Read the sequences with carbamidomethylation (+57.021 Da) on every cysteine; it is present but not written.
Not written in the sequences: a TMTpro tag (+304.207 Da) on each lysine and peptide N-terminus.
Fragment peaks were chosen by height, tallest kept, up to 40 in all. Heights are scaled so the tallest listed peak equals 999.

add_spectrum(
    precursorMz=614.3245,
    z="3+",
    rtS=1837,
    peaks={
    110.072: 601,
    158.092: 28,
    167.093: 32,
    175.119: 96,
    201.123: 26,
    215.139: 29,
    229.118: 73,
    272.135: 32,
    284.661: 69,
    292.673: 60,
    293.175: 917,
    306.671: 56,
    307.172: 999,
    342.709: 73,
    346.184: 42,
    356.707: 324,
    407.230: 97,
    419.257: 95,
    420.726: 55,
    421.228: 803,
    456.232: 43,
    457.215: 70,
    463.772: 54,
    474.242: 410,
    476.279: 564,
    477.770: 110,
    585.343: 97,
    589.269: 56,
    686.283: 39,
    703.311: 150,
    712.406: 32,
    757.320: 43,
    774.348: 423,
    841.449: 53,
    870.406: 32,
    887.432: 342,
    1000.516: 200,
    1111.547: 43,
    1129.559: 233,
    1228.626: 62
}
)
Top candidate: NGHVEIIANDQGNR
Certainty: firm
Close rivals: nothing close
PTMs: only the fixed ones; Chemical formula: C70[13C]7H126N24[15N]2O26; Precursor error: +0.2 ppm; Matched intensity: 81%; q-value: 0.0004; Measured neutral mass: 1839.952 Da; Order not shown by the fragments: G12-N13
Annotated peaks:
110.07  immonium H
158.09  y1-NH3
175.12  y1
201.12  internal VE-CO
229.12  internal VE
272.14  y2-NH3
307.17  b3++
346.18  y3
356.71  b4++
419.26  b1
421.23  b5++
456.23  y4-H2O
457.22  y4-NH3
474.24  y4
476.28  b2
477.77  b6++
585.34  a3
589.27  y5
686.28  y6-NH3
703.31  y6
712.41  b4
757.32  y7-NH3
774.35  y7
841.45  b5
870.41  y8-NH3
887.43  y8
1000.52  y9
1111.55  y10-H2O
1129.56  y10
1228.63  y11

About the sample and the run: The origin of the sample is Arabidopsis thaliana. Nine-day-old seedlings were lysed in SDT buffer, digested with trypsin by FASP, and 100 µg peptides per sample were TMT-labelled. The pooled peptides were fractionated and analysed by LC-MS/MS on a Q Exactive HF. Conditions of this sample: material: seedlings; medium: MS solid medium. Proteolysis was carried out with trypsin. Fragmentation: HCD; instrument: Q Exactive HF.